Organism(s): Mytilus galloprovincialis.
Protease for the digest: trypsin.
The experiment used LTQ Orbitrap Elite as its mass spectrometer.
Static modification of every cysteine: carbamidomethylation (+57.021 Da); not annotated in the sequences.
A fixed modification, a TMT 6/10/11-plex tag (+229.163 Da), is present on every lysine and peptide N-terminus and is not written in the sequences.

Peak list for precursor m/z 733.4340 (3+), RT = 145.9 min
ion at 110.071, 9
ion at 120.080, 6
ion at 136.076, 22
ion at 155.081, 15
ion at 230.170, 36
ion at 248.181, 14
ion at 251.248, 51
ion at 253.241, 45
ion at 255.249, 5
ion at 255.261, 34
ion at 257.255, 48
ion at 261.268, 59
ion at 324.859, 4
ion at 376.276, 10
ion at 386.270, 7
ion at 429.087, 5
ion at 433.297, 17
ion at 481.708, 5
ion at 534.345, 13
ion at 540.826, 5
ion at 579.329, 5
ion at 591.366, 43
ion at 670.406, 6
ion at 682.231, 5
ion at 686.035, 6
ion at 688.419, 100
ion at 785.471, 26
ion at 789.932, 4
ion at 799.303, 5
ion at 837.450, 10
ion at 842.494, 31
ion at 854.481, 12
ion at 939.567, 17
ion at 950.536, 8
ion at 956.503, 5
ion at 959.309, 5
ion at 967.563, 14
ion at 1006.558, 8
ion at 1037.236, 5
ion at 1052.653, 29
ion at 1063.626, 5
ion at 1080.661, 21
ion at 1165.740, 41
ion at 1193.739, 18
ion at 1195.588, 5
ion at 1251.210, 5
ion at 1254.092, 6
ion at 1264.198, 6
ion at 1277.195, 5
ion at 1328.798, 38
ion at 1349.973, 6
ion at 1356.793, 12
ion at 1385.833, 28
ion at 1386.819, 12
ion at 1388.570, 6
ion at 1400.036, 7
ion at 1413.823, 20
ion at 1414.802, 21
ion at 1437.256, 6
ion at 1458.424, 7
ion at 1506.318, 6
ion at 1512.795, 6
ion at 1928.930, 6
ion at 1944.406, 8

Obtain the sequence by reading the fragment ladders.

The precursor at m/z 733.4340, charge 3+, has a neutral mass of 2197.280 Da.

y series, read from the C-terminus, beginning at water plus a proton (19.018):
y1 376.276: +357.258 = K(+229.16)
y2 433.297: +57.021 = G
y3 534.345: +101.048 = T
y4 591.366: +57.021 = G
y5 688.419: +97.053 = P
y6 785.471: +97.052 = P
y7 842.494: +57.023 = G
Step from the last y ion to MH+: 1355.79 = an unread stretch

b ions: N-terminus first, starting mass one proton (1.007):
b1 386.270: +385.263 = R with the terminal +229.16
b(n) 854.481: +468.211 = an unread stretch
b(n) 967.563: +113.082 = L/I
b(n) 1080.661: +113.098 = L/I
b(n) 1193.739: +113.078 = L/I
b(n) 1356.793: +163.054 = Y
b(n) 1413.823: +57.030 = G

Result: R[468.211 Da]LLLYGPPGTGK, incomplete where a mass is shown. I and L are not distinguished.

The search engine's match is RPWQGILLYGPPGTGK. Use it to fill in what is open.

Gap 468.211 -> PWQG (468.212)
The whole peptide comes to 2197.278 Da, against 2197.280 measured.

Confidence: confident, 99%
Fragment ions:
* 376.276 = y1
* 433.297 = y2
* 534.345 = y3
* 591.366 = y4
* 688.419 = y5
* 785.471 = y6
* 842.494 = y7
* 386.270 = b1
* 854.481 = b5
* 967.563 = b6
* 1080.661 = b7
* 540.826 = b7++
* 1193.739 = b8
* 1356.793 = b9
* 1413.823 = b10
* 670.406 = y5-H2O
* 837.450 = b5-NH3
* 950.536 = b6-NH3
* 1063.626 = b7-NH3
* 939.567 = a6
* 1052.653 = a7
* 1165.740 = a8
* 1328.798 = a9
* 1385.833 = a10
* 136.076 = immonium Y
* 230.170 = tag ion